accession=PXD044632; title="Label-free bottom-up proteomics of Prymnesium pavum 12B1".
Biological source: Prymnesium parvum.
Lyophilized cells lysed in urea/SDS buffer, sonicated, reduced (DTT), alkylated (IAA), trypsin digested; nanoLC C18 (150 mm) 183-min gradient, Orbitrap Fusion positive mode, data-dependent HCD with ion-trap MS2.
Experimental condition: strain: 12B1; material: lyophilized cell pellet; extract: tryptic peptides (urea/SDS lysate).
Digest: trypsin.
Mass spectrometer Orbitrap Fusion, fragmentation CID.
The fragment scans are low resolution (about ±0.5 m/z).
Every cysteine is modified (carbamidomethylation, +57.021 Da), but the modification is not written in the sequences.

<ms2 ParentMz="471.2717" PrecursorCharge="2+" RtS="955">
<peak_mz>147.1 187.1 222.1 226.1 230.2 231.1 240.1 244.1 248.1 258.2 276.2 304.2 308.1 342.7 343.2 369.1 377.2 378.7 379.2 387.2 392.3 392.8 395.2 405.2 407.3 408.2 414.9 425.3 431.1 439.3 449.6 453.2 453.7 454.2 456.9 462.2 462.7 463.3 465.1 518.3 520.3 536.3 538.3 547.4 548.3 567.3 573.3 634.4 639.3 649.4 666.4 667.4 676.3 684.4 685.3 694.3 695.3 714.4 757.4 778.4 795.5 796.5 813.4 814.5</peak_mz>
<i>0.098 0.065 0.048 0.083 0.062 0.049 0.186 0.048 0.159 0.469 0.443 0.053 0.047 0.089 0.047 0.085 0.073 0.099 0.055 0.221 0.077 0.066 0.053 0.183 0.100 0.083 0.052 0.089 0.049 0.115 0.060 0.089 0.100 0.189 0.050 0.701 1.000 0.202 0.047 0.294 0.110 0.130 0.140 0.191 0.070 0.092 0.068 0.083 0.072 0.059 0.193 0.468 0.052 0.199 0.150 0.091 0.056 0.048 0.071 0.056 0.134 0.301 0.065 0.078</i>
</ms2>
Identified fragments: 147.1 is y1; 240.1 is b3-H2O; 248.1 is y2; 258.2 is b3; 342.7 is y6 2+; 377.2 is b4-H2O; 392.3 is y7 2+; 395.2 is b4; 462.7 is precursor-H2O 2+; 547.4 is y5; 548.3 is y5 iso1; 567.3 is a6; 666.4 is y6-H2O or a7; 667.4 is y6-NH3; 684.4 is y6; 694.3 is b7; 795.5 is b8
Best hit: GTVHSLVTK
Conf.: secure, 98%
Chemical formula: C41H72N12O13
Calculated mass: 940.5342 Da
Bond coverage: 5 of 8
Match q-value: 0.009
Observed mass: 940.529 Da
Stretches of unproven order: G1-T2, S5-V7